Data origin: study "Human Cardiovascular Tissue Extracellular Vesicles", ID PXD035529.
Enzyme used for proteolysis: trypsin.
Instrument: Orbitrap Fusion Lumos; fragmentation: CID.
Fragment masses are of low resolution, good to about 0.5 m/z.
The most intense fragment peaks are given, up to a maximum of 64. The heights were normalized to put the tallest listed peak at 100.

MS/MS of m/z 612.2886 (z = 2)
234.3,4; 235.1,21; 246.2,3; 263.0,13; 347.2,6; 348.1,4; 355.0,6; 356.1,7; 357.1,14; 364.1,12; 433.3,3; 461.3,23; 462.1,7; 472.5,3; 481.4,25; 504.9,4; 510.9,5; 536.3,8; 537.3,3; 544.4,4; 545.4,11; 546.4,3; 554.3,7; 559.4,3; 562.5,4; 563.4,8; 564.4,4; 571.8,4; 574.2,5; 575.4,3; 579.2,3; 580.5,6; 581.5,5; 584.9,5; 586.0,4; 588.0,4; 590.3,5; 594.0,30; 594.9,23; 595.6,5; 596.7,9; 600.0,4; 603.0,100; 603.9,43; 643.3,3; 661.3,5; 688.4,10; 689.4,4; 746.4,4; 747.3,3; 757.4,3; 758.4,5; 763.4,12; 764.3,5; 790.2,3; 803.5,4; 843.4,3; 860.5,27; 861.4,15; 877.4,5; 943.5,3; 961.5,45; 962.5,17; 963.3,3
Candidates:
  M[Dioxidation]VTGDNINTAR (85%)
PTMs: dioxidation on M1; Chemical formula: C47H82N16O20S; Precursor error: +1.2 ppm; Bond coverage: 7 of 10; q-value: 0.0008; Observed mass: 1222.563 Da
Fragment ions:
234.3,4 ?; 235.1,21 a2; 246.2,3 y2; 263.0,13 b2; 347.2,6 y3; 348.1,4 ?; 355.0,6 ?; 356.1,7 ?; 357.1,14 ?; 364.1,12 b3; 433.3,3 ?; 461.3,23 y4; 462.1,7 y4 13C; 472.5,3 ?; 481.4,25 y9^2; 504.9,4 ?; 510.9,5 ?; 536.3,8 b5; 537.3,3 b5 13C; 544.4,4 ?; 545.4,11 ?; 546.4,3 ?; 554.3,7 ?; 559.4,3 ?; 562.5,4 ?; 563.4,8 ?; 564.4,4 ?; 571.8,4 ?; 574.2,5 ?; 575.4,3 ?; 579.2,3 ?; 580.5,6 ?; 581.5,5 ?; 584.9,5 ?; 586.0,4 ?; 588.0,4 ?; 590.3,5 ?; 594.0,30 ?; 594.9,23 ?; 595.6,5 ?; 596.7,9 ?; 600.0,4 ?; 603.0,100 precursor-18^2; 603.9,43 ?; 643.3,3 ?; 661.3,5 ?; 688.4,10 y6; 689.4,4 y6 13C; 746.4,4 b7-17; 747.3,3 ?; 757.4,3 ?; 758.4,5 ?; 763.4,12 b7; 764.3,5 b7 13C; 790.2,3 ?; 803.5,4 y7; 843.4,3 ?; 860.5,27 y8; 861.4,15 y8 13C; 877.4,5 b8; 943.5,3 y9-18; 961.5,45 y9; 962.5,17 y9 13C; 963.3,3 ?